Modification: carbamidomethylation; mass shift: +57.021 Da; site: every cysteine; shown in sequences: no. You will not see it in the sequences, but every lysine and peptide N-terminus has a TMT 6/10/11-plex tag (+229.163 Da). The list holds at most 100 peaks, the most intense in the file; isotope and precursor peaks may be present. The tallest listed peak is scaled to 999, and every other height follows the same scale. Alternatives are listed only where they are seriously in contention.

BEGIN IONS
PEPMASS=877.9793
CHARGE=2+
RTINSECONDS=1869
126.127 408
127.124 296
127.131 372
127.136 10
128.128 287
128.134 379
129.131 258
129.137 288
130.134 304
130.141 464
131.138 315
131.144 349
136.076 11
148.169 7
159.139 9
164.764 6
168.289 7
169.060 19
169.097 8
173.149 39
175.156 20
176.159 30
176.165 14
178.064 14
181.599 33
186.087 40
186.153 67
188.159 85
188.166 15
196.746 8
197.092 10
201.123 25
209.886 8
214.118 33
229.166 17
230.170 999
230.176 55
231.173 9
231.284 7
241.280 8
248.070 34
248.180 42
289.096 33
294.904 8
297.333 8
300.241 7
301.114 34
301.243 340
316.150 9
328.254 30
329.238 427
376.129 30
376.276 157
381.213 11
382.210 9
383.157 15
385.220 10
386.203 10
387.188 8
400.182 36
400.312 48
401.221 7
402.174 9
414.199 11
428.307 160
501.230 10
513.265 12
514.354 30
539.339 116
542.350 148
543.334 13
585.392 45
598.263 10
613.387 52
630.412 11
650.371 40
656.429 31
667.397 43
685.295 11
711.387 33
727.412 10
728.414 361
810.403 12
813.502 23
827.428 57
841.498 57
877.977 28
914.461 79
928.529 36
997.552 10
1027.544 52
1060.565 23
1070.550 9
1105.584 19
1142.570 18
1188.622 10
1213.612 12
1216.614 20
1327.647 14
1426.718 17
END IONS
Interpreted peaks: 376.276: y1 +K; 539.339: y2 +Y; 667.397: y3 +Q; 827.428: y4 +C; 914.461: y5 +S; 1027.544: y6 +I; 1142.570: y7 +D; 1213.612: y8 +A; 1327.647: y9 +N; 1426.718: y10 +V; 329.238: b1 +V; 428.307: b2 +V; 542.350: b3 +N; 613.387: b4 +A; 728.414: b5 +D; 841.498: b6 +I; 928.529: b7 +S; 1216.614: b9 +CQ; 650.371: y3-NH3; 810.403: y4-NH3; 711.387: b5-NH3; 1070.550: b8-H2O; 301.243: a1; 400.312: a2; 514.354: a3; 585.392: a4; 813.502: a6; 1188.622: a9; 877.977: prec++; 186.087: internal NA; 201.123: internal IS; 214.118: internal VN; 248.070: internal SC; 289.096: internal CQ; 301.114: internal NAD; 316.150: internal DIS; 376.129: internal SCQ; 387.188: internal ADIS; 400.182: internal VNAD; 414.199: internal NADI; 136.076: immonium Y; 230.170: whole tag; 126.127: reporter; 127.124: reporter; 127.131: reporter; 127.136: reporter; 128.128: reporter; 128.134: reporter; 129.131: reporter; 129.137: reporter; 130.134: reporter; 130.141: reporter; 131.138: reporter; 131.144: reporter; 231.173: whole tag isotope
Candidate: VVNADISCQYK
P(correct): 99%
Mods: only the fixed ones
Molecular formula: C71[13C]8H129N17[15N]2O23S
Calculated monoisotopic mass: 1753.9439 Da
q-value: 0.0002
Measured neutral mass: 1753.944 Da
Order taken from the database: none

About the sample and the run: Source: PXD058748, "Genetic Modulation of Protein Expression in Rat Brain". Sample organism: Rattus norvegicus. Sample details: material: whole brain. The protein sample was treated with trypsin for digestion. Spectra were acquired by HCD fragmentation; the instrument was Orbitrap Fusion.